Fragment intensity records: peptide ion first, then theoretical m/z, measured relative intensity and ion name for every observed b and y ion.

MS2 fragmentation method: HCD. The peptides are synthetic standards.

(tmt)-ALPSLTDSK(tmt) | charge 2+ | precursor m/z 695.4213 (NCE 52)
[301.207:999] = b1;
[376.276:60] = y1;
[414.291:150] = b2;
[463.308:140] = y2;
[578.335:30] = y3;
[598.376:30] = b4;
[679.382:20] = y4

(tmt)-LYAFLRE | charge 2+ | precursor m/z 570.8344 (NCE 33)
[148.060:30] = y1;
[304.162:20] = y2;
[343.254:130] = b1;
[417.246:10] = y3;
[497.308:200] = b6^2;
[506.318:999] = b2;
[564.314:30] = y4;
[577.355:150] = b3;
[635.351:40] = y5;
[724.423:200] = b4;
[798.414:110] = y6;
[837.507:80] = b5

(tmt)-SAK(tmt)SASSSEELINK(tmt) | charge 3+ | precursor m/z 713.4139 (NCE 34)
[317.202:40] = b1;
[373.252:30] = b3^2;
[376.276:190] = y1;
[388.239:20] = b2;
[416.768:60] = b4^2;
[452.287:130] = b5^2;
[490.319:500] = y2;
[495.803:130] = b6^2;
[539.319:130] = b7^2;
[582.835:110] = b8^2;
[603.403:350] = y3;
[647.356:310] = b9^2;
[711.877:999] = b10^2;
[716.487:180] = y4;
[768.419:569] = b11^2;
[824.962:190] = b12^2;
[845.529:90] = y5;
[881.983:60] = b13^2;
[903.566:20] = b5;
[911.520:30] = y13^2;
[974.572:50] = y6;
[1148.636:20] = y8;
[1235.668:20] = y9

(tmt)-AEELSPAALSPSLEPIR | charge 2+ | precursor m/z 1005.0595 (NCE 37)
[175.119:319] = y1;
[301.207:361] = b1;
[385.256:680] = y3;
[430.250:513] = b2;
[514.298:28] = y4;
[559.292:999] = b3;
[627.382:42] = y5;
[672.377:555] = b4;
[714.414:28] = y6;
[759.409:597] = b5;
[811.467:194] = y7;
[856.461:28] = b6;
[898.499:153] = y8;
[927.498:139] = b7;
[998.536:194] = b8;
[1011.583:83] = y9;
[1082.620:69] = y10;
[1111.620:125] = b9;
[1153.658:42] = y11;
[1198.652:97] = b10;
[1250.710:444] = y12;
[1337.742:236] = y13;
[1450.826:111] = y14;
[1579.869:55] = y15;
[1708.912:28] = y16

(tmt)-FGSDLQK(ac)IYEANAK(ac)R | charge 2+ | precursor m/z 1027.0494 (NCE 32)
[175.119:460] = y1;
[345.224:50] = y2;
[377.239:380] = b1;
[416.262:60] = y3;
[434.260:120] = b2;
[521.292:120] = b3;
[524.287:220] = b7^2;
[601.342:410] = y5;
[636.319:999] = b4;
[730.384:120] = y6;
[749.403:210] = b5;
[877.462:350] = b6;
[893.448:360] = y7;
[1006.532:330] = y8;
[1047.567:480] = b7;
[1160.651:390] = b8;
[1176.637:140] = y9;
[1304.696:150] = y10;
[1323.715:100] = b9;
[1417.780:330] = y11;
[1452.757:90] = b10;
[1676.860:80] = y14

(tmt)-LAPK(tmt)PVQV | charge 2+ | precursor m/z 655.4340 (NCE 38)
[118.086:10] = y1;
[246.145:120] = y2;
[343.254:999] = b1;
[414.291:989] = b2;
[434.805:749] = b4^2;
[442.266:220] = y4;
[448.792:30] = y6^2;
[483.331:60] = b5^2;
[484.311:30] = y7^2;
[511.344:50] = b3;
[532.865:769] = b6^2;
[596.895:689] = b7^2;
[799.524:110] = y5;
[868.602:100] = b4;
[896.577:809] = y6;
[967.614:370] = y7;
[1064.723:30] = b6

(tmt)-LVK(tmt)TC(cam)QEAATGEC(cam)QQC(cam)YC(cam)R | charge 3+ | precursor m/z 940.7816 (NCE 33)
[175.119:460] = y1;
[335.150:160] = y2;
[343.254:659] = b1;
[400.294:200] = b3^2;
[442.323:400] = b2;
[450.818:150] = b4^2;
[498.213:200] = y3;
[530.833:280] = b5^2;
[594.862:420] = b6^2;
[658.244:220] = y4;
[659.384:999] = b7^2;
[694.902:569] = b8^2;
[730.421:350] = b9^2;
[780.945:150] = b10^2;
[786.302:140] = y5;
[799.581:100] = b3;
[809.455:80] = b11^2;
[873.977:220] = b12^2;
[900.628:50] = b4;
[914.361:160] = y6;
[953.992:60] = b13^2;
[1018.021:40] = b14^2;
[1074.391:390] = y7;
[1190.011:70] = y17^2;
[1203.434:90] = y8;
[1239.545:100] = y18^2;
[1260.455:410] = y9;
[1317.760:90] = b7;
[1323.613:90] = b18^2;
[1361.503:340] = y10;
[1388.797:70] = b8;
[1432.540:290] = y11;
[1459.834:40] = b9;
[1503.577:330] = y12;
[1632.620:140] = y13;
[1920.709:60] = y15